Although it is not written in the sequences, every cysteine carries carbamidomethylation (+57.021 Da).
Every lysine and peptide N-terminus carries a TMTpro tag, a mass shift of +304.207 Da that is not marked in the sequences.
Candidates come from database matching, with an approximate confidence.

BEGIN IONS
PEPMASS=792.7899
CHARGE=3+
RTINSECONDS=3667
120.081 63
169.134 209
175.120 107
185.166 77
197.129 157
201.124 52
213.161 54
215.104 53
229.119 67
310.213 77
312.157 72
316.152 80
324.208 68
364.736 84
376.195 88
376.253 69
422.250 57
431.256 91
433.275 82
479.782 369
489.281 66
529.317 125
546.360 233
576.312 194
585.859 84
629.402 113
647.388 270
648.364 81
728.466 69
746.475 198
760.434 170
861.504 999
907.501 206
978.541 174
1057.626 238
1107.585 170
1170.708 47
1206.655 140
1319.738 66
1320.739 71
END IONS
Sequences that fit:
* AGLTVDPVIVEAFLASLSNR (confident, 99%)
Calculated monoisotopic mass: 2375.3385 Da | Bond coverage: 15 of 19 | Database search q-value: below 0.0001 | Source protein: Phosphatidylinositol 4-kinase alpha (Pi4ka, E9Q3L2) | Measured neutral mass: 2375.348 Da | Order not fixed by the main ion series: T4-V5, P7-V8, L14-A15, S18-N19
Fragment assignments: [(120.081, "Imm-F"), (169.134, "internal-PV-CO"), (175.120, "y1"), (185.166, "internal-VI-CO"), (197.129, "internal-PV"), (201.124, "internal-TV"), (213.161, "internal-VI"), (215.104, "internal-VD"), (229.119, "internal-VE"), (310.213, "internal-PVI"), (312.157, "internal-VDP"), (316.152, "internal-TVD"), (376.195, "y3"), (376.253, "b1"), (433.275, "b2"), (489.281, "y4"), (546.360, "b3"), (576.312, "y5"), (629.402, "b4-H2O"), (728.466, "b5-H2O"), (746.475, "b5"), (760.434, "y7"), (861.504, "b6"), (907.501, "y8"), (978.541, "y9"), (1057.626, "b8"), (1107.585, "y10"), (1170.708, "b9"), (1206.655, "y11"), (1319.738, "y12"), (1320.739, "y12 isotope")]

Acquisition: Species sampled: Mus musculus. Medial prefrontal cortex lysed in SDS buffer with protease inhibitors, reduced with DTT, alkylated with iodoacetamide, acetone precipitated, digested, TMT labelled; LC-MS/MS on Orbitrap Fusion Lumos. Sample details: material: medial prefrontal cortex. Proteins were cut into peptides with trypsin. The measurements were made on Orbitrap Fusion Lumos.